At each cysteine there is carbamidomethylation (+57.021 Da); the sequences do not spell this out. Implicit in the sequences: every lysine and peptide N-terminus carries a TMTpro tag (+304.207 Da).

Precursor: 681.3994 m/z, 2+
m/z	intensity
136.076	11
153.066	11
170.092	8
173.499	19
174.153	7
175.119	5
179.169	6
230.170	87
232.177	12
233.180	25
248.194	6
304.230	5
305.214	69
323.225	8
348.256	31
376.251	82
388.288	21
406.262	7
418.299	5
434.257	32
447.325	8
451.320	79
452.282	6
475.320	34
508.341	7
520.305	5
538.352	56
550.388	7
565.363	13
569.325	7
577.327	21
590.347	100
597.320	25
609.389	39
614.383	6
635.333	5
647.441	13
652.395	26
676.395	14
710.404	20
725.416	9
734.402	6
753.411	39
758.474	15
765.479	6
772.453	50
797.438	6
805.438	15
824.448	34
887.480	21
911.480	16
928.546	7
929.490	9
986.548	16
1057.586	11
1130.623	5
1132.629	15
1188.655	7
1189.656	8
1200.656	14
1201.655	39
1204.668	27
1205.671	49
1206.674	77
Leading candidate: AVDYASK
Certainty: 98%
Mods: only the fixed ones
Monoisotopic mass: 1360.7848 Da
Mass error: -0.4 ppm
Intensity explained: 48%
Cleavages seen: 6 of 6
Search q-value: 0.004
From protein: Inter alpha-trypsin inhibitor, heavy chain 4 (Itih4, F7EYF5)
Taxon: Rattus norvegicus
Measured neutral mass: 1360.784 Da
Order taken from the database: none
Fragment matches:
| m/z | ion |
|---|---|
| 590.35 | b3 |
| 376.25 | b1 |
| 451.32 | y1 |
| 305.21 | cleaved tag |
| 538.35 | y2 |
| 772.45 | y4 |
| 753.41 | b4 |
| 609.39 | y3 |
| 824.45 | b5 |
| 475.32 | b2 |
| 348.26 | a1 |
| 887.48 | y5 |
| 911.48 | b6 |
| 986.55 | y6 |
| 136.08 | Y immonium |
| 725.42 | a4 |
| 447.33 | a2 |

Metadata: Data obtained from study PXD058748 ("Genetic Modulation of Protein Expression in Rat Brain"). Sample organism: Rattus norvegicus. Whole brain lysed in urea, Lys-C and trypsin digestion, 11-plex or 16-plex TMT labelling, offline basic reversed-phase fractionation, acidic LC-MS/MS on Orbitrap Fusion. Recorded for this sample: material: whole brain. The proteins underwent trypsin digestion. MS/MS on Orbitrap Fusion, fragmentation by HCD.